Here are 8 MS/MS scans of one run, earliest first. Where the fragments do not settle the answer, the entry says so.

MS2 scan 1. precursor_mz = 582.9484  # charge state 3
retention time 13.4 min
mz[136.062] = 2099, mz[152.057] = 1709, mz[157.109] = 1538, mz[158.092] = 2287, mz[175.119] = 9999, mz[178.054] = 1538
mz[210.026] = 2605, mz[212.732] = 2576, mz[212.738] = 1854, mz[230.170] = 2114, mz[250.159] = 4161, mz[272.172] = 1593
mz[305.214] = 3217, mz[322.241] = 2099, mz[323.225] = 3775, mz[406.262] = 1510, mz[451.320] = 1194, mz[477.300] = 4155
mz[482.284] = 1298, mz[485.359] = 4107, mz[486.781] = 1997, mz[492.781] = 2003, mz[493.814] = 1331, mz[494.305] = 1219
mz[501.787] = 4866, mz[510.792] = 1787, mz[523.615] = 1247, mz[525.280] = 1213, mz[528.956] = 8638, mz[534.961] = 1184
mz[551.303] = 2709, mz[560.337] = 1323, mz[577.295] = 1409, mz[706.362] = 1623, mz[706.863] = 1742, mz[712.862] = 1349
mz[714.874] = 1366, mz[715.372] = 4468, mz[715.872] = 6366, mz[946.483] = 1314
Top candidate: [+304.2071]-TAM[+15.9949]GSNQAS[+79.9663]PARR
Estimated confidence: likely, 80%
Runners-up: [+304.2071]-TAM[+15.9949]GS[+79.9663]NQASPARR (long shot, 10%)
Observed mass: 1745.823 Da
Fragment annotation (best match): 157.109 [y1-H2O], 158.092 [y1-NH3], 175.119 [y1], 250.159 [y4^2+], 305.214 [cleaved tag], 406.262 [b1], 477.300 [b2], 482.284 [y4-NH3], 560.337 [b3-CH4SO]

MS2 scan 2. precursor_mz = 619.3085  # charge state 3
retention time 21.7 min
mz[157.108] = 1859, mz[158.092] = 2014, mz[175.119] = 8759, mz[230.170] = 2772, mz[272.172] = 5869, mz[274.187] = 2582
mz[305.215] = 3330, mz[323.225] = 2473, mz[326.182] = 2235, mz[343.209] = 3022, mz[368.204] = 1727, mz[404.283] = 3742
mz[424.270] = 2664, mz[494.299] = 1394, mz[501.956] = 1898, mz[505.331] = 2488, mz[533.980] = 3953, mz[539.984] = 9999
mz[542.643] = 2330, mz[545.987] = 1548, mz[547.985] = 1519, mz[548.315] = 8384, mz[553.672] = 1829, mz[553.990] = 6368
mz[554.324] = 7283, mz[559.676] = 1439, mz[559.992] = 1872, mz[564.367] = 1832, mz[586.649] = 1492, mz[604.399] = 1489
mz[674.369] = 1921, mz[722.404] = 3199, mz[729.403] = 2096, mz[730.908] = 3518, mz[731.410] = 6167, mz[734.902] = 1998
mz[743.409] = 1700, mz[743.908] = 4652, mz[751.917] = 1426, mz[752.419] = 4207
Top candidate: [+304.2071]-VTVSRAS[+79.9663]SSRS[+79.9663]VR
Estimated confidence: toss-up, 45%
Runners-up: [+304.2071]-VTVSRASS[+79.9663]SRS[+79.9663]VR (long shot, 15%); [+304.2071]-VTVSRASSS[+79.9663]RS[+79.9663]VR (long shot, 10%); [+304.2071]-VTVSRAS[+79.9663]SS[+79.9663]RSVR (long shot, 5%); anything else (long shot, 25%)
Observed mass: 1854.904 Da
Fragment annotation (best match): 157.108 [y1-H2O], 158.092 [y1-NH3], 175.119 [y1], 274.187 [y2], 305.215 [cleaved tag], 343.209 [y3-H3PO4], 404.283 [b1], 424.270 [b5^2+], 494.299 [b7-H3PO4^2+], 505.331 [b2], 586.649 [precursor-H3PO4^3+], 604.399 [b3]

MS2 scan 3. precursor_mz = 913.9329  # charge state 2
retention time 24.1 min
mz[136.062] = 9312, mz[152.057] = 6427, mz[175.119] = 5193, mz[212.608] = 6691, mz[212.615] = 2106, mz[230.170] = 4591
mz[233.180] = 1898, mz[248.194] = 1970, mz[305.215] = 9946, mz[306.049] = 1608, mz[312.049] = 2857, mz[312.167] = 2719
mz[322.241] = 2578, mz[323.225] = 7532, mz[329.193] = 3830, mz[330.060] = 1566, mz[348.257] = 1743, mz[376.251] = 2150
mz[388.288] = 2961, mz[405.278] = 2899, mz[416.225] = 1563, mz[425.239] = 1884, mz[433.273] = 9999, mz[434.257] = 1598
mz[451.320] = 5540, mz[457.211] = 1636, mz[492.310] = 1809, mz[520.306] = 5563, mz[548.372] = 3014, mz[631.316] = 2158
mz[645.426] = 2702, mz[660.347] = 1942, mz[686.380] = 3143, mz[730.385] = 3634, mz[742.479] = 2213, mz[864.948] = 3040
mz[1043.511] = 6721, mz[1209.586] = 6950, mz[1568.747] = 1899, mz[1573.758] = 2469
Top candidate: [+304.2071]-QSPS[+79.9663]PSEVSQSPGR
Estimated confidence: near certain, 99%
Formula: C66[13C]7H121N20[15N]2O30P
Calculated monoisotopic mass: 1825.8532 Da
Mass error: -1.1 ppm
Observed mass: 1825.851 Da
Stretches of unproven order: P3-S4, P5-E7, S9-Q10, P12-G13
Fragment annotation: 175.119 [y1], 305.215 [cleaved tag], 312.167 [y3-NH3], 329.193 [y3], 405.278 [a1], 416.225 [y4], 433.273 [b1], 492.310 [a2], 520.306 [b2], 631.316 [y6], 686.380 [b4-H3PO4], 730.385 [y7], 864.948 [precursor-H3PO4^2+], 1043.511 [y10], 1209.586 [y12-H3PO4]

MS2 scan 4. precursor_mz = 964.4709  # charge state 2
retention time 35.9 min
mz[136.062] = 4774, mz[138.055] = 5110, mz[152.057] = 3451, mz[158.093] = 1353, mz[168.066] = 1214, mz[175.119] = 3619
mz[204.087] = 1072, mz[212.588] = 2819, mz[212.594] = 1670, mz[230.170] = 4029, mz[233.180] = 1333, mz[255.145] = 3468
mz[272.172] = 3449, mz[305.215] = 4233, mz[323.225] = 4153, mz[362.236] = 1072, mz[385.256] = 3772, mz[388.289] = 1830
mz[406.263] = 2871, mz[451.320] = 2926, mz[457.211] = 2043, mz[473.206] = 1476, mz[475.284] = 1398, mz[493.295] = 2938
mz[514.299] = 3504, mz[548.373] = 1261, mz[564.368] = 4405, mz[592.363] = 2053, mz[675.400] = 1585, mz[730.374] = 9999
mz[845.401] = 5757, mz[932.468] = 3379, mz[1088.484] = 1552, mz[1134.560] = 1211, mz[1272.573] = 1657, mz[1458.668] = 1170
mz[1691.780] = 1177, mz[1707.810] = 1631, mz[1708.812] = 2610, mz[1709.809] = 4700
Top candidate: [+304.2071]-TSVM[+15.9949]TQDDSEELPR
Estimated confidence: near certain, 99%
Formula: C72[13C]7H131N19[15N]2O32S
Calculated monoisotopic mass: 1926.9165 Da
Mass error: +5.6 ppm
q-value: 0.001
Observed mass: 1926.927 Da
Stretches of unproven order: M4-T5, Q6-D7, S9-E10
Fragment annotation: 158.093 [y1-NH3], 175.119 [y1], 255.145 [y2-NH3], 272.172 [y2], 305.215 [cleaved tag], 385.256 [y3], 406.263 [b1], 475.284 [b2-H2O], 493.295 [b2], 514.299 [y4], 564.368 [a3], 592.363 [b3], 675.400 [b4-CH4SO], 730.374 [y6], 845.401 [y7], 932.468 [precursor-CH4SO^2+], 1088.484 [y9], 1134.560 [b8-CH4SO], 1272.573 [y11-CH4SO], 1458.668 [y13-CH4SO]

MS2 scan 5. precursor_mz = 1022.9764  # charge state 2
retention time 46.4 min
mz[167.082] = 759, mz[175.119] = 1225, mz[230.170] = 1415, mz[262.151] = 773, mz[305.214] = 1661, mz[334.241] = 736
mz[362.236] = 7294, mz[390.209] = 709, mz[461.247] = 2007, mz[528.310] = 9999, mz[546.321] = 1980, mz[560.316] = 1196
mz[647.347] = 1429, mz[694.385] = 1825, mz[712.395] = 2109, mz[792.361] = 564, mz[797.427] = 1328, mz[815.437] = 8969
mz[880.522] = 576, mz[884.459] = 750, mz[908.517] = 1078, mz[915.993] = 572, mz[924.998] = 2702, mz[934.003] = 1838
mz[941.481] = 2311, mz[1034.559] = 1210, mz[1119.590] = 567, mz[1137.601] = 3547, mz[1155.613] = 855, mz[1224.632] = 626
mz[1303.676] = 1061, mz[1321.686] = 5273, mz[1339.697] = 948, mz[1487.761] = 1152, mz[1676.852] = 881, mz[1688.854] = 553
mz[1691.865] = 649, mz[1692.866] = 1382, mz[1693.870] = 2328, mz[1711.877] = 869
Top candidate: [+304.2071]-GPS[+79.9663]PSPVGS[+79.9663]PASVAQSR
Estimated confidence: very likely, 95%
Formula: C74[13C]7H136N22[15N]2O33P2
Calculated monoisotopic mass: 2043.9352 Da
Mass error: +1.5 ppm
Observed mass: 2043.938 Da
Stretches of unproven order: P2-S9, P10-A11
Fragment annotation: 175.119 [y1], 262.151 [y2], 305.214 [cleaved tag], 334.241 [a1], 362.236 [b1], 390.209 [y3], 461.247 [y4], 528.310 [b3-H3PO4], 560.316 [y5], 647.347 [y6], 712.395 [b5-H3PO4], 792.361 [b5-H2O], 797.427 [y8-H2O], 815.437 [y8], 884.459 [y9-H3PO4], 908.517 [b7-H3PO4], 941.481 [y10-H3PO4], 1137.601 [y12-H3PO4], 1224.632 [y13-H3PO4], 1321.686 [y14-H3PO4]

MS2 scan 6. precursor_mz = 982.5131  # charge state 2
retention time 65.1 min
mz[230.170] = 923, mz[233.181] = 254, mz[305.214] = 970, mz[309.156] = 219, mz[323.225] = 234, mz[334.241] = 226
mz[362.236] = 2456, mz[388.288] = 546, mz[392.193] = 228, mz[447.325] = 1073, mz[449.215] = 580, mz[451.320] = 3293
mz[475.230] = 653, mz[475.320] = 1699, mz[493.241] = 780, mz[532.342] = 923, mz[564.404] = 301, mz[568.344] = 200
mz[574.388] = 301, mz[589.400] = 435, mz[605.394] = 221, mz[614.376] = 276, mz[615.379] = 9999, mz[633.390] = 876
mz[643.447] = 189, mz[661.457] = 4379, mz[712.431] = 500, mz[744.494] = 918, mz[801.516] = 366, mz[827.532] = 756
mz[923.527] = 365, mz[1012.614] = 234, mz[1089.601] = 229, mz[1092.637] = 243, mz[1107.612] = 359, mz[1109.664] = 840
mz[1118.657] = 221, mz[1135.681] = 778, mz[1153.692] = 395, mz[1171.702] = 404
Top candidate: [+304.2071]-GIGT[+79.9663]PPNTT[+79.9663]PIK[+304.2071]
Estimated confidence: very likely, 95%
Formula: C69[13C]14H142N16[15N]4O29P2
Calculated monoisotopic mass: 1963.0078 Da
Mass error: +2.0 ppm
Observed mass: 1963.012 Da
Stretches of unproven order: T4-T9
Fragment annotation: 305.214 [cleaved tag], 309.156 [internal-PPN], 334.241 [a1], 362.236 [b1], 447.325 [a2], 451.320 [y1], 475.320 [b2], 532.342 [b3], 564.404 [y2], 615.379 [b4-H3PO4], 643.447 [y3-H2O], 661.457 [y3], 712.431 [b5-H3PO4], 744.494 [y4-H3PO4], 923.527 [b7-H3PO4], 1153.692 [y8-H3PO4]

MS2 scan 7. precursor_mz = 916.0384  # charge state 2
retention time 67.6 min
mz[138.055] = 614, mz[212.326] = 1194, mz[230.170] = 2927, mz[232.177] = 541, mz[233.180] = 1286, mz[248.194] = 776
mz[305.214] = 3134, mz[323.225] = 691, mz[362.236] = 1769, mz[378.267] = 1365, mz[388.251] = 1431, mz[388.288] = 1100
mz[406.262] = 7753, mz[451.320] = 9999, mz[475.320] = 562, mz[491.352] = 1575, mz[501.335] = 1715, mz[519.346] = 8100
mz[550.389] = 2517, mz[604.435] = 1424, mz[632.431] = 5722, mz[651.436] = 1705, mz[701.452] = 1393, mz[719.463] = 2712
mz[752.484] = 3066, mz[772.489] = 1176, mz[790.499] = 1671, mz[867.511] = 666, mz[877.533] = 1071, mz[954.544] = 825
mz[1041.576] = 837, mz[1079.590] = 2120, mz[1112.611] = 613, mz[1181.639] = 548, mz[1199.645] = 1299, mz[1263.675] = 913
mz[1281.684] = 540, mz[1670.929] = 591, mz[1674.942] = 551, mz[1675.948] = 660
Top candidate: [+304.2071]-TLISASSDTTVK[+304.2071]
Estimated confidence: near certain, 99%
Formula: C67[13C]14H141N15[15N]4O27
Calculated monoisotopic mass: 1830.0595 Da
Mass error: +1.5 ppm
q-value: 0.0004
Observed mass: 1830.062 Da
Stretches of unproven order: none
Fragment annotation: 305.214 [cleaved tag], 378.267 [a1], 406.262 [b1], 451.320 [y1], 491.352 [a2], 501.335 [b2-H2O], 519.346 [b2], 550.389 [y2], 604.435 [a3], 632.431 [b3], 651.436 [y3], 701.452 [b4-H2O], 719.463 [b4], 752.484 [y4], 772.489 [b5-H2O], 790.499 [b5], 867.511 [y5], 877.533 [b6], 954.544 [y6], 1041.576 [y7], 1079.590 [b8], 1112.611 [y8], 1181.639 [y9-H2O], 1199.645 [y9], 1263.675 [b10-H2O], 1281.684 [b10]

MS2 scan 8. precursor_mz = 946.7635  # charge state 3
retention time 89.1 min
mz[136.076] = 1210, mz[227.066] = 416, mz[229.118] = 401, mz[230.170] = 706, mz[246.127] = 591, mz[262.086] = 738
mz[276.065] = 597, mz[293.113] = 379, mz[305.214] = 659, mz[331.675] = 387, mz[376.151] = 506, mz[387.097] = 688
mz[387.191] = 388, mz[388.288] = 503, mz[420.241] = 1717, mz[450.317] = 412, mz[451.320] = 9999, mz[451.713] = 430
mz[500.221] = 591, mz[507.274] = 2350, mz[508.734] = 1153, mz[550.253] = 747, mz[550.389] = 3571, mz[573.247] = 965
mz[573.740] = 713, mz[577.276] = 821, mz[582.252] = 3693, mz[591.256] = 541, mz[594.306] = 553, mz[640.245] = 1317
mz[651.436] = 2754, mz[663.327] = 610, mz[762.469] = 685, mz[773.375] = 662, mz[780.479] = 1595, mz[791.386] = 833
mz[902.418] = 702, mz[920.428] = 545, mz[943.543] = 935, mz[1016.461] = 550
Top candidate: [+304.2071]-DSSS[+79.9663]QENM[+15.9949]VEDC[+57.0215]LYETVK[+304.2071]
Estimated confidence: very likely, 95%
Formula: C102[13C]14H187N24[15N]4O47PS2
Calculated monoisotopic mass: 2837.2634 Da
Mass error: +1.9 ppm
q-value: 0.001
Observed mass: 2837.269 Da
Stretches of unproven order: S4-L13
Fragment annotation: 136.076 [immonium Y], 229.118 [internal-VE], 262.086 [internal-NM[+15.9949]], 276.065 [internal-DC[+57.0215]], 293.113 [internal-YE], 305.214 [cleaved tag], 376.151 [internal-M[+15.9949]VE], 420.241 [b1], 451.320 [y1], 507.274 [b2], 550.389 [y2], 594.306 [b3], 651.436 [y3], 663.327 [b4-H3PO4], 762.469 [y4-H2O], 780.479 [y4], 791.386 [b5-H3PO4], 920.428 [b6-H3PO4], 943.543 [y5]

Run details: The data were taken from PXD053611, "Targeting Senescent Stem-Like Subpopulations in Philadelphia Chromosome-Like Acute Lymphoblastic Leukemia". Sample source (organism): Mus musculus. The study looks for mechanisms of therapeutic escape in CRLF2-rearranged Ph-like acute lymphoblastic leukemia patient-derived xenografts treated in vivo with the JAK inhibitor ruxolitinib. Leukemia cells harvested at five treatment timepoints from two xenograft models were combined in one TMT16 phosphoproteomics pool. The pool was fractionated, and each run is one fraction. The proteins had been digested by trypsin. The fragmentation method was HCD, and the measurements were made on Q Exactive HF.